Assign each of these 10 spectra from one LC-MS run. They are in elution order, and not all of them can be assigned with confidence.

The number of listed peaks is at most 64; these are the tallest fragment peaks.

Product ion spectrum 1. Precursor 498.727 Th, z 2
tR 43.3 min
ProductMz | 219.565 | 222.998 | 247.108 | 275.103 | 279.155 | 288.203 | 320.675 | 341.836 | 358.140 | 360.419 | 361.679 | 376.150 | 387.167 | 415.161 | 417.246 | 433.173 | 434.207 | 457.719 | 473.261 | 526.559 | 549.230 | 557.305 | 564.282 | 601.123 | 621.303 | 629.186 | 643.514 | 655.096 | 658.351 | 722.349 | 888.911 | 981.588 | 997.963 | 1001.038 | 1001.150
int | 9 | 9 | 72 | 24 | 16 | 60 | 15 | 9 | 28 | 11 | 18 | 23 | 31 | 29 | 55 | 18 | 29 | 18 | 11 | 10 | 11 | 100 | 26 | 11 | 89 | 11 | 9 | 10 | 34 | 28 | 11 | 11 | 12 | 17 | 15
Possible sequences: {"(-18.01)-EYTGM(+15.99)EIR": "75%", "anything else": "25%"}
Neutral mass: 995.439 Da
Fragment matches:
247.108 → a2
275.103 → b2
288.203 → y2
358.140 → b3-H2O
361.679 → y6²⁺
376.150 → b3
415.161 → b4-H2O
417.246 → y3
433.173 → b4
434.207 → y7-H2O²⁺
557.305 → y5-CH4SO
564.282 → y4
621.303 → y5
658.351 → y6-CH4SO
722.349 → y6

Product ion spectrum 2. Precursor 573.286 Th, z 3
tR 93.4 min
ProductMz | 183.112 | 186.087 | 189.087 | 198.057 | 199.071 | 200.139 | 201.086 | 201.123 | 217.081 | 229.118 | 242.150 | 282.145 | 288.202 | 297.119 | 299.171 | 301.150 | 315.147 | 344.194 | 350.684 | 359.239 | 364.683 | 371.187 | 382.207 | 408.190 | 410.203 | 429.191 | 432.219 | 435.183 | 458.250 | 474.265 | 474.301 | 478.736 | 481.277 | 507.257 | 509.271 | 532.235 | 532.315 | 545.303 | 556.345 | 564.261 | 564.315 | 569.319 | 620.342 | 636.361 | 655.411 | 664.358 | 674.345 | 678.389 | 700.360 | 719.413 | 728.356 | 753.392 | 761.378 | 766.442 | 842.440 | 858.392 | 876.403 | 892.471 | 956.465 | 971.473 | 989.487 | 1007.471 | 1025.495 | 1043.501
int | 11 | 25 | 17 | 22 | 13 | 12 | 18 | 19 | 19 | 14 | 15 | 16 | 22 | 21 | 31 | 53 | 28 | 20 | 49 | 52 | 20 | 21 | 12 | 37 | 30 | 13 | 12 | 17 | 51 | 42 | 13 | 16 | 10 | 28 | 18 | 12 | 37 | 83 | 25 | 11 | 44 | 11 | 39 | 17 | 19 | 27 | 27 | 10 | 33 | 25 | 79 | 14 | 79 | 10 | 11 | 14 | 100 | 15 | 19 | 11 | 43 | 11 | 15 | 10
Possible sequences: {"MM(+15.99)RPPVIDSEADLAR picked at isotope +1": "55%", "M(+15.99)MRPPVIDSEADLAR picked at isotope +1": "45%"}
The doubt is over which residue is modified.
Neutral mass: 1716.836 Da (M+1 peak)
Fragment matches, assuming the first:
315.147 → b5²⁺
359.239 → y3
364.683 → b6²⁺
371.187 → b3-CH4SO
435.183 → b3
474.265 → y4
478.736 → b8²⁺
532.235 → b4
545.303 → y5
664.358 → b6-CH4SO
674.345 → y6
700.360 → a6
728.356 → b6
761.378 → y7
858.392 → y8-H2O
876.403 → y8
892.471 → b8-CH4SO
956.465 → b8
971.473 → y9-H2O
989.487 → y9
1025.495 → b9-H2O
1043.501 → b9

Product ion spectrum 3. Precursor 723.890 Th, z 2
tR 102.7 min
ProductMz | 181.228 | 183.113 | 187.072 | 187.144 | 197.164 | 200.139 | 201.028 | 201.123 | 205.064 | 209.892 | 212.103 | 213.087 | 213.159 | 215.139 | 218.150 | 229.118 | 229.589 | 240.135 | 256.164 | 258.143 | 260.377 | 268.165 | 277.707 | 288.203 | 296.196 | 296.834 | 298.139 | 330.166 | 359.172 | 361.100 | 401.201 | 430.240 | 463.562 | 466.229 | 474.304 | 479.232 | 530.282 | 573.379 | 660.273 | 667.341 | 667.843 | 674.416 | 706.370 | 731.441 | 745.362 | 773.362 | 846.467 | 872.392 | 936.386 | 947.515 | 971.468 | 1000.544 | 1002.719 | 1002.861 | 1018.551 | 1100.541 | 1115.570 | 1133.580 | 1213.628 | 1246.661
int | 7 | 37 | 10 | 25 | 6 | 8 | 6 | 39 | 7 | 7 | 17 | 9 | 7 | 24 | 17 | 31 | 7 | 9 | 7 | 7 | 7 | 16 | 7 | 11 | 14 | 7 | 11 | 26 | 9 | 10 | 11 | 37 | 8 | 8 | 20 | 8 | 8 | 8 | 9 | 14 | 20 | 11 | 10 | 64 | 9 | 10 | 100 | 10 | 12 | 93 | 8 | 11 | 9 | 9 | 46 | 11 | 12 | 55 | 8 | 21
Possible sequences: {"VTLDATN(+0.98)GTVSVIR": "99%"}
Elemental formula: C61H107N17O23 | Calculated mass: 1445.7726 Da | Neutral mass: 1445.765 Da
Fragment matches:
183.113 → b2-H2O
187.072 → internal DA
187.144 → internal TL-CO
201.123 → b2
213.159 → internal VI
215.139 → internal TL
229.118 → internal LD
240.135 → internal GTV-H2O
258.143 → internal GTV
288.203 → y2
296.196 → b3-H2O
330.166 → internal TLD
401.201 → internal TLDA
474.304 → y4
674.416 → y6
731.441 → y7
773.362 → b8
846.467 → y8
947.515 → y9
1000.544 → y10-H2O
1018.551 → y10
1115.570 → y11-H2O
1133.580 → y11
1246.661 → y12

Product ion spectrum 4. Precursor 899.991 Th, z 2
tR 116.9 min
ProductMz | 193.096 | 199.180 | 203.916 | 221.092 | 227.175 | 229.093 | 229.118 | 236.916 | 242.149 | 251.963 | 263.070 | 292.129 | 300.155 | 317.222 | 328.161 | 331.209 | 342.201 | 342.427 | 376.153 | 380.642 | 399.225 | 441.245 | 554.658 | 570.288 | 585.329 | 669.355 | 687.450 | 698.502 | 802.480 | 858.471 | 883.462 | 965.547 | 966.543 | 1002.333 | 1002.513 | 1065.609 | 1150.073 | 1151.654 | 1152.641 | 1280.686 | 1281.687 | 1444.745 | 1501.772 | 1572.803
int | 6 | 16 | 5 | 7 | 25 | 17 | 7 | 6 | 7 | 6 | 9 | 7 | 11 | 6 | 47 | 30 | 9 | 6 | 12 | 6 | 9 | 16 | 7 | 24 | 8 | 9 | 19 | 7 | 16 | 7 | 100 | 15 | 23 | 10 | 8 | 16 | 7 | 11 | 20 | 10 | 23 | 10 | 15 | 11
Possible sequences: {"ILAGYESVYDATVIKR picked at isotope +1": "90%"}
Elemental formula: C82H132N20O25 | Calculated mass: 1796.9672 Da | Neutral mass: 1797.967 Da (M+1 peak)
Fragment matches:
199.180 → a2
227.175 → b2
687.450 → y6
802.480 → y7
965.547 → y8
966.543 → y8+i
1151.654 → y10
1280.686 → y11
1281.687 → y11+i

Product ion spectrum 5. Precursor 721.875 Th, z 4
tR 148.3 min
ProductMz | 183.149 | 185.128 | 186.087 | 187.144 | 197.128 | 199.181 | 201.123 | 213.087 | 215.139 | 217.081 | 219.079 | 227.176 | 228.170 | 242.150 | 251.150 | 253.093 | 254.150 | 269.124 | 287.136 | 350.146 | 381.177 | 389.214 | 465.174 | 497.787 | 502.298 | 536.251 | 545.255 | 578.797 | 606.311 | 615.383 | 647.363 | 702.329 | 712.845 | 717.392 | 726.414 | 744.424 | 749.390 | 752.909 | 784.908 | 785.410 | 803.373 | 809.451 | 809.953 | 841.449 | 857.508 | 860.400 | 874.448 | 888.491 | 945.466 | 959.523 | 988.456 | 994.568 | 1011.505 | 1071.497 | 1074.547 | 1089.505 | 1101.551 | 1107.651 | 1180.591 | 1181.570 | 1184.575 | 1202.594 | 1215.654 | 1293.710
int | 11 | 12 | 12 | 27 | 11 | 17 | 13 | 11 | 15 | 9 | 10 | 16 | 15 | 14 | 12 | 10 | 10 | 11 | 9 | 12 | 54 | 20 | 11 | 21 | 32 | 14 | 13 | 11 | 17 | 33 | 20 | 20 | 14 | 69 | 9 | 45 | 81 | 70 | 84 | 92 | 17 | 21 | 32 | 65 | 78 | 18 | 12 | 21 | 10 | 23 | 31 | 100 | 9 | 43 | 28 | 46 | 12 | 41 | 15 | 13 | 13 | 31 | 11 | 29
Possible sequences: {"VKTDEETGQTLIAGM(+15.99)GELHLEILVDR picked at isotope +1": "99%"}
Elemental formula: C123H207N33O44S | Calculated mass: 2882.4695 Da | Neutral mass: 2883.471 Da (M+1 peak)
Fragment matches:
185.128 → internal IA
186.087 → internal GQ
187.144 → internal TL-CO
197.128 → internal TL-H2O
199.181 → internal LI-CO
215.139 → internal TL
217.081 → internal TD
227.176 → internal LI
228.170 → b2
242.150 → internal IAG
251.150 → internal LH
269.124 → internal TGQ-H2O
287.136 → internal TGQ
389.214 → y3
497.787 → y8²⁺
502.298 → y4
536.251 → b10-H2O²⁺
545.255 → b10²⁺
615.383 → y5
647.363 → y11²⁺
702.329 → b6
717.392 → y13-CH4SO²⁺
726.414 → y6-H2O
744.424 → y6
749.390 → y13²⁺
752.909 → y14-CH4SO²⁺
784.908 → y14²⁺
785.410 → y14²⁺+i
803.373 → b7
809.451 → y15-CH4SO²⁺
809.953 → y15-CH4SO²⁺+i
841.449 → y15²⁺
857.508 → y7
860.400 → b8
945.466 → b18²⁺
988.456 → b9
994.568 → y8
1071.497 → b10-H2O
1089.505 → b10
1107.651 → y9
1184.575 → b11-H2O
1202.594 → b11
1293.710 → y11

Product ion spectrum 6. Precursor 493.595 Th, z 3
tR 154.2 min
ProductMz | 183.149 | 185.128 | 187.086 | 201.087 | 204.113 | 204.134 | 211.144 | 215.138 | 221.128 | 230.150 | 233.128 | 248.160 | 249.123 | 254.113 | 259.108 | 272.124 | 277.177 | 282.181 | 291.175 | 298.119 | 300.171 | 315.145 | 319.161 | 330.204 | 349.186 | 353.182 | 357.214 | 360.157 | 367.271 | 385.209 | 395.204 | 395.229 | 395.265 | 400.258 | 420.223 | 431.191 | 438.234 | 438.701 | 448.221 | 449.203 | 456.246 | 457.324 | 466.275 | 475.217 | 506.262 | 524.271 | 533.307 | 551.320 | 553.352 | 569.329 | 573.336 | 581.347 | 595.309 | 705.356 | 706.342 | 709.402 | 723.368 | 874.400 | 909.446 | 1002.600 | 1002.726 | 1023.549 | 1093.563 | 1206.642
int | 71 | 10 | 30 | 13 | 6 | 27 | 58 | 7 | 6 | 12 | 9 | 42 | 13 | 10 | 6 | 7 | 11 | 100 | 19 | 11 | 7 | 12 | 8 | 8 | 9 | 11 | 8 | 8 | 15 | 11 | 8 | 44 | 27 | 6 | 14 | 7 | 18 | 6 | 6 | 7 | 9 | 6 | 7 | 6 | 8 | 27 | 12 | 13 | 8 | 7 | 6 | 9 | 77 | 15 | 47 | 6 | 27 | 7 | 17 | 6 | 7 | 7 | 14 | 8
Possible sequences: {"SSPLALWQAEFTK picked at isotope +1": "99%"}
Elemental formula: C69H104N16O20 | Calculated mass: 1476.7613 Da | Neutral mass: 1477.763 Da (M+1 peak)
Fragment matches:
230.150 → y2-H2O
248.160 → y2
254.113 → b3-H2O
272.124 → b3
282.181 → internal PLA
353.182 → y6-H2O²⁺
357.214 → a4
385.209 → b4
395.229 → y3
395.265 → internal PLAL
438.234 → b5-H2O
449.203 → internal AEFT
456.246 → b5
506.262 → y4-H2O
524.271 → y4
551.320 → b6-H2O
569.329 → b6
581.347 → internal PLALW
595.309 → y5
705.356 → y6-H2O
706.342 → y6-NH3
709.402 → internal PLALWQ
723.368 → y6
909.446 → y7
1093.563 → y9
1206.642 → y10

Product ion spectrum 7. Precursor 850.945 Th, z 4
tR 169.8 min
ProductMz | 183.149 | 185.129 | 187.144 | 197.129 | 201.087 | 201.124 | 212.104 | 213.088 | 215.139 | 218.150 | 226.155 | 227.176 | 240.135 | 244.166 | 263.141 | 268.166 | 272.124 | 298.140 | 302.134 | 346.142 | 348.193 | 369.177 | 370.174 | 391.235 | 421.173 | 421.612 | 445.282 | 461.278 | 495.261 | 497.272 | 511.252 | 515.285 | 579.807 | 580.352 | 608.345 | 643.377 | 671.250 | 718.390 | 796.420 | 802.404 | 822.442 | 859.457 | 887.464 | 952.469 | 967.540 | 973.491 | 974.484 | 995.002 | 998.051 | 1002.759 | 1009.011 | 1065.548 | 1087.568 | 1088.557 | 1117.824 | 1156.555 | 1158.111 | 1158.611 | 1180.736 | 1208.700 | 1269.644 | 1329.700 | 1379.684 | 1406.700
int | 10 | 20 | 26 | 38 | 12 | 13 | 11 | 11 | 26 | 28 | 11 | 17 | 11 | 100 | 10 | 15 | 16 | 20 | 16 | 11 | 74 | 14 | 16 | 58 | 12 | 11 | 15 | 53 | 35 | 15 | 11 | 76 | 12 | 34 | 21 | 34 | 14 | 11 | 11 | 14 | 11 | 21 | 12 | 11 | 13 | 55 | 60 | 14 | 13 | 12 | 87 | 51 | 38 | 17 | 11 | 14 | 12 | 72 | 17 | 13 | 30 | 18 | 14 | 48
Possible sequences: {"LTAEAGVLESYIHPGSQLGALIAIDTDKPAEAK + a sodium ion in place of a proton (+21.982 Da) (site open)": "40%", "anything else": "60%"}
Neutral mass: 3399.751 Da
Fragment matches:
185.129 → internal AL
187.144 → a2
197.129 → b2-H2O
201.087 → internal AE
201.124 → y2-NH3
215.139 → b2
218.150 → y2
226.155 → internal KP
227.176 → internal LI
268.166 → b3-H2O
272.124 → internal AEA
298.140 → internal PAE
369.177 → internal PAEA
370.174 → internal PGSQ
497.272 → y5-H2O
515.285 → y5
579.807 → y11²⁺
643.377 → y6
859.457 → y8
973.491 → b19²⁺
974.484 → y9
998.051 → y20²⁺
1009.011 → b20²⁺
1065.548 → b21²⁺
1087.568 → y10
1156.555 → b11
1158.611 → y11
1269.644 → b12
1406.700 → b13

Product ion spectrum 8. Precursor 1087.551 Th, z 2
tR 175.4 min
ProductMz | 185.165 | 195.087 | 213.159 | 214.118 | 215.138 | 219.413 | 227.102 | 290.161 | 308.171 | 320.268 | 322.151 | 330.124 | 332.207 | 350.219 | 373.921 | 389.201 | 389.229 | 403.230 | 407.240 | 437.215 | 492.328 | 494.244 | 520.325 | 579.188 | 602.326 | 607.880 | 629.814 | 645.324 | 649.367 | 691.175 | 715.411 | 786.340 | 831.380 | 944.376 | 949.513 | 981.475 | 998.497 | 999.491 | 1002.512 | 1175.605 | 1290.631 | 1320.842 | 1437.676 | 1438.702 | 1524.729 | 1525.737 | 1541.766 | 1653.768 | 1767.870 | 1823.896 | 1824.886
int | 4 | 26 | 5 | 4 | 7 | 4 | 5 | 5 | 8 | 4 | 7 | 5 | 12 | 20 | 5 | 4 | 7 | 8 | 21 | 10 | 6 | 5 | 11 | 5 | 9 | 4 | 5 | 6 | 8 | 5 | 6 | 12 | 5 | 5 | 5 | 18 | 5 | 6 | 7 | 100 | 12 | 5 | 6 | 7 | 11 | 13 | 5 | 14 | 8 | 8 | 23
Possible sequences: {"LVHGIESFDPESFIAQLDR picked at isotope +1": "99%"}
Elemental formula: C98H149N25O31 | Calculated mass: 2172.0851 Da | Neutral mass: 2173.087 Da (M+1 peak)
Fragment matches:
185.165 → a2
195.087 → internal HG
213.159 → b2
227.102 → internal PE
308.171 → internal HGI
332.207 → b3-H2O
350.219 → b3
389.229 → b4-H2O
403.230 → y3
407.240 → b4
437.215 → internal HGIE
492.328 → a5
520.325 → b5
602.326 → y5
645.324 → internal PESFIA
649.367 → b6
715.411 → y6
949.513 → y8
998.497 → b9
1175.605 → y10
1290.631 → y11
1524.729 → y13
1525.737 → y13+i
1653.768 → y14
1823.896 → y16
1824.886 → y16+i

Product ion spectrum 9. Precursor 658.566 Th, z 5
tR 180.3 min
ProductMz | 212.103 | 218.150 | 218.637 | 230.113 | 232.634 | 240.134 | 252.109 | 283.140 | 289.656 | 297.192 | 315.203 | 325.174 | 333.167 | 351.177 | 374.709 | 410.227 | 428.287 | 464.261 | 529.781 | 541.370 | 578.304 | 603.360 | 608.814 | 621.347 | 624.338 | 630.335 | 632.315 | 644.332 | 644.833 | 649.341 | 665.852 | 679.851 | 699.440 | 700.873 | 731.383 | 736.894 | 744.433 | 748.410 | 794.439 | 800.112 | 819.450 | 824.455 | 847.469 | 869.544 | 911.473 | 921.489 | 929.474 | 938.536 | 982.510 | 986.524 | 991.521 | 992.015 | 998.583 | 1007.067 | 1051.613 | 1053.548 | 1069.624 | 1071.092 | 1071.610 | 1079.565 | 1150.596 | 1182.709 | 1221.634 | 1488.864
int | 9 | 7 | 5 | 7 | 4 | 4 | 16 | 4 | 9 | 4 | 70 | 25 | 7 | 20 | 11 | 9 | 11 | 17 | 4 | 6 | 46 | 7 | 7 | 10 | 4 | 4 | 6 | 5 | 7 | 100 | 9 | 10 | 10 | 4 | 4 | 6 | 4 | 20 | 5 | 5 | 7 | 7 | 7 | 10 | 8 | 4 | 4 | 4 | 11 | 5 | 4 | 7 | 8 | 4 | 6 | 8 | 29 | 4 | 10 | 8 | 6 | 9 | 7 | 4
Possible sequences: {"HNVINAVAASAVGAHFGLAPAHIAEGLGTLLPAK picked at isotope +1": "99%"}
Elemental formula: C149H239N43O41 | Calculated mass: 3286.7939 Da | Neutral mass: 3287.794 Da (M+1 peak)
Fragment matches:
212.103 → internal AAS-H2O
218.150 → y2
230.113 → internal AAS
232.634 → b4²⁺
240.134 → internal APA
252.109 → b2
289.656 → b5²⁺
297.192 → y3-H2O
315.203 → y3
325.174 → b6²⁺
333.167 → b3-H2O
351.177 → b3
374.709 → b7²⁺
410.227 → b8²⁺
428.287 → y4
464.261 → b4
541.370 → y5
578.304 → b5
621.347 → a6
632.315 → b6-NH3
649.341 → b6
699.440 → y7
731.383 → b7-NH3
744.433 → y15²⁺
748.410 → b7
800.112 → y25³⁺
819.450 → b8
847.469 → y27³⁺
869.544 → y9
938.536 → y19²⁺
998.583 → y10
1007.067 → y20²⁺
1051.613 → y11-H2O
1053.548 → b22²⁺
1069.624 → y11
1071.092 → y22²⁺
1182.709 → y12

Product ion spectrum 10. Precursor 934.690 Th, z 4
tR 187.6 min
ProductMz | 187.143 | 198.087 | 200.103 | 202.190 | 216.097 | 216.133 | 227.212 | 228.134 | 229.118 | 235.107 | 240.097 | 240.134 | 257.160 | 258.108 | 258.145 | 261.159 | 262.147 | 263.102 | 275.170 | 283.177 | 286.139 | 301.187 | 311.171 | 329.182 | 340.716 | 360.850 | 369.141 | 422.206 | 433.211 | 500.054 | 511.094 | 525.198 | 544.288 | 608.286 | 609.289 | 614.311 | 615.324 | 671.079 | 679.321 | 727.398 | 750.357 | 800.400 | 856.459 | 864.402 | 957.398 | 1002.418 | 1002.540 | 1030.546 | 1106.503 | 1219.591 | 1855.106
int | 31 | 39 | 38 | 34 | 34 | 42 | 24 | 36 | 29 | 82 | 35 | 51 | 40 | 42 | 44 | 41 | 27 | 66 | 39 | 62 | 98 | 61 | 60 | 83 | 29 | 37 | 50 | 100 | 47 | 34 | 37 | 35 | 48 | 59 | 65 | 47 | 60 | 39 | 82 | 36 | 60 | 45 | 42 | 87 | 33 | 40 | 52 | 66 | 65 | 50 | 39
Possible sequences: {"AGSIIGDIFFDFDSSALSSEAQEQLNQNAAWM(+15.99)QK picked at isotope +1": "85%", "anything else": "15%"}
Elemental formula: C163H244N42O57S | Calculated mass: 3733.7206 Da | Neutral mass: 3734.731 Da (M+1 peak)
Fragment matches:
198.087 → b3-H2O
216.097 → b3
257.160 → y2-H2O
258.145 → y2-NH3
275.170 → y2
286.139 → internal IGD
301.187 → a4
311.171 → b4-H2O
329.182 → b4
422.206 → y3
433.211 → internal GDIF
525.198 → internal FDFD
544.288 → y4-CH4SO
608.286 → y4
609.289 → y4+i
614.311 → b7
615.324 → y5-CH4SO
679.321 → y5
727.398 → b8
750.357 → y6
800.400 → y7-CH4SO
856.459 → b9-H2O
864.402 → y7
1106.503 → y9
1219.591 → y10

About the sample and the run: Species: Chlorobaculum tepidum TLS. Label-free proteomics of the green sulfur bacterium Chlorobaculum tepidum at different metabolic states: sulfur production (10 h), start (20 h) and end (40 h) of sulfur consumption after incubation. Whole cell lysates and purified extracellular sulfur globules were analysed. Sample details: material: whole cell lysate; time: 20 hours post incubation. The digest was prepared with trypsin. Fragmentation technique: HCD.